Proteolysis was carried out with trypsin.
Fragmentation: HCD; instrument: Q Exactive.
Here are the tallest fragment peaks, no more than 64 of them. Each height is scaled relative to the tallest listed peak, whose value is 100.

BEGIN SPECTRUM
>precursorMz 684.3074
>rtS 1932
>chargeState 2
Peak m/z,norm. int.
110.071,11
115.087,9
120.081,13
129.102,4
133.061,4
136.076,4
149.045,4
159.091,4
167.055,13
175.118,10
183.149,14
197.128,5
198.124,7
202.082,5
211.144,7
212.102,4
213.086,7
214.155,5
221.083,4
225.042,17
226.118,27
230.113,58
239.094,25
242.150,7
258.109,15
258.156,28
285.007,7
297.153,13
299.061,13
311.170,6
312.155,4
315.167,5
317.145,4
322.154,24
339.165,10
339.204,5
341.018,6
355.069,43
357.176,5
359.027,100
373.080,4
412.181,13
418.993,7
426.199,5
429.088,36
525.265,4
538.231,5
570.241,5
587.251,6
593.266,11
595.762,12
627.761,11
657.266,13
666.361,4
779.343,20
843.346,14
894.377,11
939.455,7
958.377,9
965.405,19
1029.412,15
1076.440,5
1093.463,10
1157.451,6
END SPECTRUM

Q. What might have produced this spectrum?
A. LPQADWGYDM[Oxidation]R
Probability correct: 0.99

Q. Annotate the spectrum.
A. 136.076 -> immonium Y; 159.091 -> immonium W; 175.118 -> y1; 183.149 -> a2; 211.144 -> b2; 258.156 -> y2-CH4SO; 322.154 -> y2; 339.204 -> b3; 525.265 -> b5; 570.241 -> y9-H2O²⁺; 593.266 -> y5-CH4SO; 595.762 -> y10-CH4SO²⁺; 627.761 -> y10²⁺; 657.266 -> y5; 779.343 -> y6-CH4SO; 843.346 -> y6; 894.377 -> y7-CH4SO; 958.377 -> y7; 965.405 -> y8-CH4SO; 1029.412 -> y8; 1093.463 -> y9-CH4SO; 1157.451 -> y9

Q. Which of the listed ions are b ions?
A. b2, b3 and b5.

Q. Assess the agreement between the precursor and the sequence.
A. The calculated value is m/z 684.3061, and the resulting error is +1.9 ppm.

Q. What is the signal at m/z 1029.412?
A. The m/z 1029.412 peak is y8, meaning the last 8 residues (ADWGYDMR), charge 1+.